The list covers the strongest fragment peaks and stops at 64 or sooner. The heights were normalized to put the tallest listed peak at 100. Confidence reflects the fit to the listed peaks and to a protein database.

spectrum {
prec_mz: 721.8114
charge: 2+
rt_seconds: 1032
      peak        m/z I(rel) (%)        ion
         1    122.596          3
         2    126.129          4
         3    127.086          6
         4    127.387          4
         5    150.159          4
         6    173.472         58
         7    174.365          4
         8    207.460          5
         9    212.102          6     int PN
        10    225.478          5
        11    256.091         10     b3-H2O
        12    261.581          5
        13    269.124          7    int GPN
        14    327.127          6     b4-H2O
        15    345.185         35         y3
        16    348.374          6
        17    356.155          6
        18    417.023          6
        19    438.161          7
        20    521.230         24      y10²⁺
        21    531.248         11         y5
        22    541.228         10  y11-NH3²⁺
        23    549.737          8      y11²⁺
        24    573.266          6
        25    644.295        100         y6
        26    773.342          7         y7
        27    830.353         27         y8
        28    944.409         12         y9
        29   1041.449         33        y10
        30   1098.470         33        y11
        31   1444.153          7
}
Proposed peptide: EGSAGPNGEP(ox)GEP(ox)GR
Conf.: 0.75

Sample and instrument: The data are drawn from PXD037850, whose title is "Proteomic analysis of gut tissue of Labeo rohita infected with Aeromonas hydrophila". Taxonomy: Labeo rohita. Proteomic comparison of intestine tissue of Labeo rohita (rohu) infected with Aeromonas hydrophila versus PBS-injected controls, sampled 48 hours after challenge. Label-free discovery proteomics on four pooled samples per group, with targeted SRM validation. The sample: material: intestine tissue; treatment: vehicle (PBS injection); time: 48 hours post infection. Proteolysis was carried out with trypsin. Acquisition details: instrument Orbitrap Fusion, fragmentation HCD.